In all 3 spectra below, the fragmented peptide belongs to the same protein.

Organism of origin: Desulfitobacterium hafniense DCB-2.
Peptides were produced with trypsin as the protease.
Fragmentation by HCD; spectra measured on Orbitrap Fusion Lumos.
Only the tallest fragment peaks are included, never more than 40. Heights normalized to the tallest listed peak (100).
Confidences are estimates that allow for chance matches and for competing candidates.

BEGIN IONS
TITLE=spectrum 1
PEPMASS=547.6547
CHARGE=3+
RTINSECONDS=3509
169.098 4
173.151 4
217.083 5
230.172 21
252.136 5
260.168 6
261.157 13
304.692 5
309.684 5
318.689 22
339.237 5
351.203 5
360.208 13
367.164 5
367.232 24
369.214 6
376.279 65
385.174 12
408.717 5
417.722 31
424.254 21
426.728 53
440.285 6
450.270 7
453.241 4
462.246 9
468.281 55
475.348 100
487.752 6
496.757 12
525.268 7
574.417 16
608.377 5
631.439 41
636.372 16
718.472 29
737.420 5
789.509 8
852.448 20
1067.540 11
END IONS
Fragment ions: 376.279 [y(1) +K[TMT6plex]]; 475.348 [y(2) +V]; 574.417 [y(3) +V]; 631.439 [y(4) +G]; 718.472 [y(5) +S]; 789.509 [y(6) +A]; 367.232 [b(1) +[TMT6plex]-H]; 468.281 [b(2) +T]; 636.372 [b(4) +PA]; 318.689 [b(4)++]; 737.420 [b(5) +T]; 369.214 [b(5)++]; 852.448 [b(6) +D]; 426.728 [b(6)++]; 462.246 [b(7)++ +A]; 1067.540 [b(9) +SG]; 450.270 [b(2)-H2O]; 309.684 [b(4)-H2O++]; 360.208 [b(5)-H2O++]; 417.722 [b(6)-H2O++]; 453.241 [b(7)-H2O++]; 496.757 [b(8)-H2O++]; 525.268 [b(9)-H2O++]; 339.237 [a(1)]; 440.285 [a(2)]; 608.377 [a(4)]; 169.098 [PA internal]; 217.083 [TD internal]; 385.174 [PATD internal]; 230.172 [cleaved tag]
Peptide matches:
1. [TMT6plex]-HTPATDASGVVK[TMT6plex] - 0.99

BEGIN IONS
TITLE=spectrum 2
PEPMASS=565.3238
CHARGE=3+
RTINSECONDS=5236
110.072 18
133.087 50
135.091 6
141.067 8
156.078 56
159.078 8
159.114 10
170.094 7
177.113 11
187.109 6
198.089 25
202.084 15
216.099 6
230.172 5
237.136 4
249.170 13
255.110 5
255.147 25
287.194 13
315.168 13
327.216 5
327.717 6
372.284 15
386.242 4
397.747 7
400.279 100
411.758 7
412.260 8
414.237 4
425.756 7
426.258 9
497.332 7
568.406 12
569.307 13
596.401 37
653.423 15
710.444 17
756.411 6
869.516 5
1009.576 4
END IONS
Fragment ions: 156.078 [y(1) +H]; 255.147 [y(2) +V]; 569.307 [y(5) +SNI]; 287.194 [b(1) +[TMT6plex]-G]; 400.279 [b(2) +L]; 497.332 [b(3) +P]; 596.401 [b(4) +V]; 653.423 [b(5) +G]; 710.444 [b(6) +G]; 237.136 [y(2)-H2O]; 372.284 [a(2)]; 568.406 [a(4)]; 141.067 [GT-H2O internal]; 159.078 [GT internal]; 159.114 [SV-CO internal]; 187.109 [SV internal]; 198.089 [GGT-H2O internal]; 202.084 [SN internal]; 216.099 [GGT internal]; 315.168 [SNI internal]; 414.237 [VSNI internal]; 110.072 [immonium H]; 230.172 [cleaved tag]
Peptide matches:
1. [TMT6plex]-GLPVGGTGASVSNIVH - 0.99

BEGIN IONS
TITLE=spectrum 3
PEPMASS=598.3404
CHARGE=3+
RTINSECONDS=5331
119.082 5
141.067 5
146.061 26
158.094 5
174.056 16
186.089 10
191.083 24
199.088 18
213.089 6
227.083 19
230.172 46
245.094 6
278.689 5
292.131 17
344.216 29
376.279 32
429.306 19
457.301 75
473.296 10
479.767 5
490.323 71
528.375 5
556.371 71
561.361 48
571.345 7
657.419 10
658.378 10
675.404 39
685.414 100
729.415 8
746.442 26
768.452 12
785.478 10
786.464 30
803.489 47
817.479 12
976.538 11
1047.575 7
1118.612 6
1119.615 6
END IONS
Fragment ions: 376.279 [y(1) +K[TMT6plex]]; 490.323 [y(2) +N]; 561.361 [y(3) +A]; 675.404 [y(4) +N]; 746.442 [y(5) +A]; 817.479 [y(6) +A]; 344.216 [b(1) +[TMT6plex]-N]; 457.301 [b(2) +I]; 556.371 [b(3) +V]; 685.414 [b(4) +E]; 786.464 [b(5) +T]; 976.538 [b(6) +W[Trp->Kynurenin]]; 1047.575 [b(7) +A]; 1118.612 [b(8) +A]; 473.296 [y(2)-NH3]; 658.378 [y(4)-NH3]; 729.415 [y(5)-NH3]; 768.452 [b(5)-H2O]; 429.306 [a(2)]; 528.375 [a(3)]; 657.419 [a(4)]; 158.094 [AN-CO internal]; 186.089 [AN internal]; 292.131 [TW[Trp->Kynurenin] internal]; 230.172 [cleaved tag]; 1119.615 [b(8) isotope]
Peptide matches:
1. [TMT6plex]-NIVETW[Trp->Kynurenin]AANANK[TMT6plex] - 0.90

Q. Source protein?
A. Sulfite reductase, dissimilatory-type beta subunit (Dhaf_0253, B8G0Q2).

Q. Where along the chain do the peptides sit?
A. GLPVGGTGASVSNIVH (107-122), HTPATDASGVVK (130-141), NIVETWAANANK (294-305).

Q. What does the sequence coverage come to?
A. 11% coverage, from 40 of 352 residues.